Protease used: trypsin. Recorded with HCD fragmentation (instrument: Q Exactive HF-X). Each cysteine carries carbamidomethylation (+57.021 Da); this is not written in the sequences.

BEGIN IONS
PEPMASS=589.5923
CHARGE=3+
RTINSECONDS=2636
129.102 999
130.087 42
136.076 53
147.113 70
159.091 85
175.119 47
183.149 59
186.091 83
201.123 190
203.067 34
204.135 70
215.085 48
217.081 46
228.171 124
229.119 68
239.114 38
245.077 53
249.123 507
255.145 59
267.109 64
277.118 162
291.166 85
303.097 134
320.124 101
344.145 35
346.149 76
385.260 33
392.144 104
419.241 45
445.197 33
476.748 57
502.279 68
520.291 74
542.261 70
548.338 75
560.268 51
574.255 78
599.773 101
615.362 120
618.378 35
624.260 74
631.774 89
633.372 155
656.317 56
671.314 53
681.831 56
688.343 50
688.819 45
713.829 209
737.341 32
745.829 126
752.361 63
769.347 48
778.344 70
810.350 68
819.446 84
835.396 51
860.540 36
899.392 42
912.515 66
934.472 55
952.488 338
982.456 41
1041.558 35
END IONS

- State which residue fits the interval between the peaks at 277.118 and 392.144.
  Delta = 115.026; match: aspartate (D) (residue mass 115.027).

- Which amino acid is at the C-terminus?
  K = lysine.

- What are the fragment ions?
  147.113 y1 +K
204.135 y2 +G
291.166 y3 +S
624.260 y6 +GM[Oxidation]E
752.361 y7 +K
899.392 y8 +M[Oxidation]
574.255 y10^2 +TF
631.774 y11^2 +D
745.829 y13^2 +DI
810.350 y14^2 +E
277.118 b2 +FE
392.144 b3 +D
129.102 y1-H2O
130.087 y1-NH3
560.268 y6-CH4SO
835.396 y8-CH4SO
542.261 y10-CH4SO^2
599.773 y11-CH4SO^2
713.829 y13-CH4SO^2
249.123 a2
344.145 internal DID

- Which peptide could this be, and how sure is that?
  FEDIDTFM[Oxidation]KGM[Oxidation]ESGK
Est. probability: 0.99
Not ruled out: n/a